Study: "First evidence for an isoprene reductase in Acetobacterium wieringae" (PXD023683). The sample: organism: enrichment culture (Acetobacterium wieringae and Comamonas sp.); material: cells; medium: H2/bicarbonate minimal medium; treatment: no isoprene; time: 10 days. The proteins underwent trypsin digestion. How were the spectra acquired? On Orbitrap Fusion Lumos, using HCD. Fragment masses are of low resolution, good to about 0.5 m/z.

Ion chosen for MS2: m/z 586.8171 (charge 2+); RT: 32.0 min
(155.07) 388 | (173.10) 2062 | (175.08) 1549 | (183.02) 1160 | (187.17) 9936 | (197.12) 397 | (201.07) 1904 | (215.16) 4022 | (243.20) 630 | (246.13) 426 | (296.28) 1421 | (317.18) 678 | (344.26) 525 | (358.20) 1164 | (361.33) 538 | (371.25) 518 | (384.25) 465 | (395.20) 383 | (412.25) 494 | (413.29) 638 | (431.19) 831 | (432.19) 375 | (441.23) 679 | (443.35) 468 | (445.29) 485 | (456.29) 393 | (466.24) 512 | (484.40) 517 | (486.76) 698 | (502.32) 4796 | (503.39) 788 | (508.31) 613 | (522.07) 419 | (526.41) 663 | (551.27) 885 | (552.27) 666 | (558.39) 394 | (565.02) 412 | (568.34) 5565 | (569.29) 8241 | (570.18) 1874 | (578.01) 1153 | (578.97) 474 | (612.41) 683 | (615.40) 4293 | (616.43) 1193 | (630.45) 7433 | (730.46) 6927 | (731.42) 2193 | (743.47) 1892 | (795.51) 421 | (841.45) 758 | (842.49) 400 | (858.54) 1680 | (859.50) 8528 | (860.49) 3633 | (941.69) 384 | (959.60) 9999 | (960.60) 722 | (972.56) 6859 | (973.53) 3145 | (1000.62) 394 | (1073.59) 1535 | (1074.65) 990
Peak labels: 173.10 = a2 | 175.08 = y1 | 183.02 = b2-H2O | 201.07 = b2 | 246.13 = y2 | 296.28 = b3-H2O | 317.18 = y3 | 443.35 = b4 | 445.29 = y4 | 486.76 = y9(2+) | 502.32 = y5 | 503.39 = y5 isotope | 558.39 = b5 | 578.01 = prec-H2O(2+) | 615.40 = y6 | 616.43 = y6 isotope | 730.46 = y7 | 731.42 = y7 isotope | 841.45 = y8-H2O | 859.50 = y8 | 860.49 = y8 isotope | 972.56 = y9 | 973.53 = y9 isotope | 1073.59 = y10 | 1074.65 = y10 isotope
Top hit: VTLEDLGQAAR - firm, 99%
PTMs: none
Formula: C49H85N15O18
Calculated mass: 1171.6197 Da
Mass error: -0.0 ppm
Explained intensity: 46%
Cleavages seen: 10 of 10
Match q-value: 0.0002
Precursor neutral mass: 1171.620 Da